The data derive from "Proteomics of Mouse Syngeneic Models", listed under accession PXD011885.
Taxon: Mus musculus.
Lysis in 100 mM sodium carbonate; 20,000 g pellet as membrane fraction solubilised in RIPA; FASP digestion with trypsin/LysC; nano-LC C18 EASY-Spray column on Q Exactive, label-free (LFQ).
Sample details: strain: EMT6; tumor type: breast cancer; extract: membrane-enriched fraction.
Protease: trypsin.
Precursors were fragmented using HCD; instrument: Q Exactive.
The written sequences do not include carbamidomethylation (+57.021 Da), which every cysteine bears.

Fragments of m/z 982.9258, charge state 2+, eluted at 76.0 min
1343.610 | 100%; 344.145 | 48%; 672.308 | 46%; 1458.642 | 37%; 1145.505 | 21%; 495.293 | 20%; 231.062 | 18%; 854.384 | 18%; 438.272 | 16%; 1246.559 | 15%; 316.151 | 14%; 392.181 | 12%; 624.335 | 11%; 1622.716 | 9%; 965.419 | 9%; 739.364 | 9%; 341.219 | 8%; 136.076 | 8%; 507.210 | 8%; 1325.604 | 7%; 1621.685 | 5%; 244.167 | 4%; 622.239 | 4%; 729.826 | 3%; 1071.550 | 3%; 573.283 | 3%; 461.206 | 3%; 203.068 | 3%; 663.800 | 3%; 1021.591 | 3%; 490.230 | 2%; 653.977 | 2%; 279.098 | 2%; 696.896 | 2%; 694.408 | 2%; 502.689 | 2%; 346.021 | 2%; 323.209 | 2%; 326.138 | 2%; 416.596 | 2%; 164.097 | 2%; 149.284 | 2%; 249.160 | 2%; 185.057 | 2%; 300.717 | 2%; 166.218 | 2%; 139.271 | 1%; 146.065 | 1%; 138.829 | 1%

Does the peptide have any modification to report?
No.

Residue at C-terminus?
That is lysine (K).

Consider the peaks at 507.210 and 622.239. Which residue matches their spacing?
The step is 115.029; aspartate (D) has residue mass 115.027 and matches it.

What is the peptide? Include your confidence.
DDLYDPTYQDDEGPPPK - 0.99

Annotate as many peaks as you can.
y(2) 244.167; y(3) 341.219; y(4) 438.272; y(5) 495.293; y(6) 624.335; y(7) 739.364; y(8) 854.384; y(10) 1145.505; y(11) 1246.559; y(12) 1343.610; y(12)²⁺ 672.308; y(13) 1458.642; y(13)²⁺ 729.826; y(14) 1621.685; b(2) 231.062; b(3) 344.145; b(4) 507.210; b(5) 622.239; y(3)-H2O 323.209; y(9)-NH3 965.419; y(12)-H2O 1325.604; y(12)-NH3²⁺ 663.800; b(3)-H2O 326.138; a(2) 203.068; a(3) 316.151; internal YD 279.098; internal DLY 392.181; internal PTYQ 490.230; immonium Y 136.076

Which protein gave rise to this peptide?
Stearoyl-CoA desaturase 2 (Scd2, P13011), residues 51 to 67.

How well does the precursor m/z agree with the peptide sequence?
Error +2.4 ppm vs. calculated m/z 982.9234.

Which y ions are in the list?
y2, y3, y4, y5, y6, y7, y8, y10, y11, y12, y13 and y14.

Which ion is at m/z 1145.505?
It is y(10) at m/z 1145.505: the last 10 residues (YQDDEGPPPK), charge 1+.